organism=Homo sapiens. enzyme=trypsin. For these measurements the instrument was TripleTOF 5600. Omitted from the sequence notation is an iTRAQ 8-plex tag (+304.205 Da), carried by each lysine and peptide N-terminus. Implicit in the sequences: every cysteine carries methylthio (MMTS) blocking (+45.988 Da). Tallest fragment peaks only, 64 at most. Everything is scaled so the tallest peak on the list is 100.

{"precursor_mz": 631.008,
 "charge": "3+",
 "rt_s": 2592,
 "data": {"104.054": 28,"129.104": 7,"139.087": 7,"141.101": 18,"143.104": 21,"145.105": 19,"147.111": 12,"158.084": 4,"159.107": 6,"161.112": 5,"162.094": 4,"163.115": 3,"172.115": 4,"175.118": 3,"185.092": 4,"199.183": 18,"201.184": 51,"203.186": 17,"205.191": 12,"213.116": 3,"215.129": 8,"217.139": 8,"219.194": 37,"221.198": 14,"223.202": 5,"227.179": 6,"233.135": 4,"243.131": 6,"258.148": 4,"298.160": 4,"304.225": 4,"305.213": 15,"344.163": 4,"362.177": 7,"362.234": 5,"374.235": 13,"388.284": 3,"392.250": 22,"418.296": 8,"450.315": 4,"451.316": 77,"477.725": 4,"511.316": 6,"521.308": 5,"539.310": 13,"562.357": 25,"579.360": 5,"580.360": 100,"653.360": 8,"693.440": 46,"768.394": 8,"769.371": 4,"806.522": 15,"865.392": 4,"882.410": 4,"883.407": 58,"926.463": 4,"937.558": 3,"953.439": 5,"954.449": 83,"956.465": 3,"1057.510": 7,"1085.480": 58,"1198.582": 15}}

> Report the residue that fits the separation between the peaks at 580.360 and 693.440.
The two peaks differ by 113.080; this matches leucine or isoleucine (L/I), residue mass 113.084.

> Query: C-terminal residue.
That is lysine (K).

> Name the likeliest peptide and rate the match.
SFNDDAMLIEK
Reliability: confident, 99%

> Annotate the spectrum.
104.054: imm. M
243.131: internal IE
305.213: whole tag
392.250: b1
451.316: y1
511.316: a2
521.308: b2-H2O
539.310: b2
562.357: y2-H2O
580.360: y2
653.360: b3
693.440: y3
768.394: b4
806.522: y4
865.392: b5-H2O
883.407: b5
937.558: y5
954.449: b6
1085.480: b7
1198.582: b8

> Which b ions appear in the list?
b1, b2, b3, b4, b5, b6, b7 and b8.

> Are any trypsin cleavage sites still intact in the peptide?
It has none.

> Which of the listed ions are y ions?
y1, y2, y3, y4 and y5.